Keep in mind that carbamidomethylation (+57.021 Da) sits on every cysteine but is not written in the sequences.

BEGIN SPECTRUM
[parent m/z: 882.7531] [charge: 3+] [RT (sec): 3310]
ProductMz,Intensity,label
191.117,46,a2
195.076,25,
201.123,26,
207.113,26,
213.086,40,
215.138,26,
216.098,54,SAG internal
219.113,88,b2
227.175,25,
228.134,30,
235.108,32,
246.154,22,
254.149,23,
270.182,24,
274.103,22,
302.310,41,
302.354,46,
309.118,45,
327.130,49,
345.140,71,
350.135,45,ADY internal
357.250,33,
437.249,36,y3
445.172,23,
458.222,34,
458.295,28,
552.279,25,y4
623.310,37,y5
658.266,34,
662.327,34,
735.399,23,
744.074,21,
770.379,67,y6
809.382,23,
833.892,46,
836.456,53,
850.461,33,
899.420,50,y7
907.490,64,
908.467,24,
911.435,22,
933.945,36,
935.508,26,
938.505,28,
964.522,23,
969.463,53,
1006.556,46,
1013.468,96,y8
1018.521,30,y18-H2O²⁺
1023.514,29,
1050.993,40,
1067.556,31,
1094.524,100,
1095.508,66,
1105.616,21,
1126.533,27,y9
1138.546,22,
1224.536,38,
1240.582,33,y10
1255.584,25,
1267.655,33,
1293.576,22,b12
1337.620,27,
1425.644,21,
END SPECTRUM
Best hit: FAVDCSAGKDLELNLNEFADYVR
Match confidence: 90%
Close rivals: none
Mods: only the fixed ones; Elemental formula: C116H176N30O39S; Monoisotopic mass: 2645.2432 Da; Precursor error: -2.2 ppm; Share of listed intensity explained: 27%; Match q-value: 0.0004; From protein: Large ribosomal subunit protein eL22 (QR46_3012, A0A132NSD8); Protein positions: 23-45; Species: Giardia duodenalis; Observed mass: 2645.237 Da; Order taken from the database: F1-A2, V3-E12, Y21-R23

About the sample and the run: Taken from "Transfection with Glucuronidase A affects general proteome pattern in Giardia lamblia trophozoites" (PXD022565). This sample is of Giardia duodenalis assemblage B origin. The peptides come from proteins digested with trypsin. How were the spectra acquired? On Q Exactive HF, using HCD.